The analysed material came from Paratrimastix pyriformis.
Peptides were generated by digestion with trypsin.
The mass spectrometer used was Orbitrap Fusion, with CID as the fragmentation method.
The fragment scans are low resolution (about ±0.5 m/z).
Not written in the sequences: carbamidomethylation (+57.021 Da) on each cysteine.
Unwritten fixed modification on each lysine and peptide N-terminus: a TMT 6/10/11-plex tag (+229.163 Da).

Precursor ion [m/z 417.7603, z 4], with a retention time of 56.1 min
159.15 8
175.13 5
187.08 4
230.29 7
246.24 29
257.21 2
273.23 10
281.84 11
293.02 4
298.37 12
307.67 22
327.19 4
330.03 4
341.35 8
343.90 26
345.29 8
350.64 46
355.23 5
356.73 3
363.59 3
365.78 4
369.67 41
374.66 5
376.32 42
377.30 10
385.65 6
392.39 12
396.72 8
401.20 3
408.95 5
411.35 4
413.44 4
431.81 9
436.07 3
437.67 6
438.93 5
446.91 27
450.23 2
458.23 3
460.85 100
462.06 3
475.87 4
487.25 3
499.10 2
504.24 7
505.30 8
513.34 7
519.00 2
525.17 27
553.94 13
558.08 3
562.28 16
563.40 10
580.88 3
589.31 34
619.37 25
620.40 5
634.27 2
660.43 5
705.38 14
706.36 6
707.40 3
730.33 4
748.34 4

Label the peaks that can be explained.
b4++ 460.85 | b5+++ 350.64 | y1 376.32 | b6+++ 369.67 | b5++ 525.17 | b2++ 343.90 | y3 619.37 | b4+++ 307.67 | y2 562.28 | b6++ 553.94 | b3++ 392.39 | y2++ 281.84 | y1 13C 377.30 | b7+++ 431.81 | immonium W 159.15 | y3 13C 620.40 | y4 748.34

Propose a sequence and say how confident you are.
{"KVPHEGWK": "98%"}

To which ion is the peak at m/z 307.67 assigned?
m/z: 307.67 | Ion: b4+++ | Description: the first 4 residues (KVPH), charge 3+

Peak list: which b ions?
b2, b3, b4, b5, b6 and b7.

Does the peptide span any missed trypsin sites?
The sequence shows 1: after K1.

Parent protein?
DNA ligase (PAPYR_9787, A0ABQ8U7K5), residues 154 to 161.